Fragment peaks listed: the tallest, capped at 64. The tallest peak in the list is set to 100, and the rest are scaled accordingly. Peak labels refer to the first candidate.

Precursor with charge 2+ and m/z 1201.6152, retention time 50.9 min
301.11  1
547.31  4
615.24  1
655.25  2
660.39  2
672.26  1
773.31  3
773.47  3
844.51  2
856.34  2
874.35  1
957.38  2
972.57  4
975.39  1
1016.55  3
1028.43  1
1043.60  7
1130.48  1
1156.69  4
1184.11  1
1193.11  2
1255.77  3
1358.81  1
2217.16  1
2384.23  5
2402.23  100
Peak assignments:
| m/z | ion |
|---|---|
| 301.11 | b3 |
| 547.31 | y5 |
| 615.24 | b7 |
| 660.39 | y6 |
| 672.26 | b8 |
| 773.31 | b9 |
| 773.47 | y7 |
| 844.51 | y8 |
| 856.34 | b10-H2O |
| 874.35 | b10 |
| 957.38 | b11-H2O |
| 972.57 | y9 |
| 975.39 | b11 |
| 1028.43 | b12-H2O |
| 1043.60 | y10 |
| 1156.69 | y11 |
| 1193.11 | p-NH3++ |
| 1255.77 | y12 |
| 2217.16 | y23 |
| 2402.23 | p |
Assignment: ANDAAGDGTTTATVLAQAIITEGLK
P(correct): 99%
Calculated monoisotopic mass: 2401.2336 Da; Precursor mass error: -7.4 ppm; From protein: Chaperonin GroEL (groEL, P0A6F7); Protein positions: 81-105; Protein's organism: Escherichia coli; Measured neutral mass: 2401.216 Da

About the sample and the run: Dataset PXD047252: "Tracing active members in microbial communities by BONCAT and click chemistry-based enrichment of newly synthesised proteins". Species listed for the study: Saccharomyces cerevisiae and Escherichia coli str. K-12 substr. W3110. Sample details: extract: newly synthesised protein eluate (amino acid-blocked streptavidin beads). Peptides were produced with trypsin as the protease. Data acquired on Bruker Daltonics timsTOF series.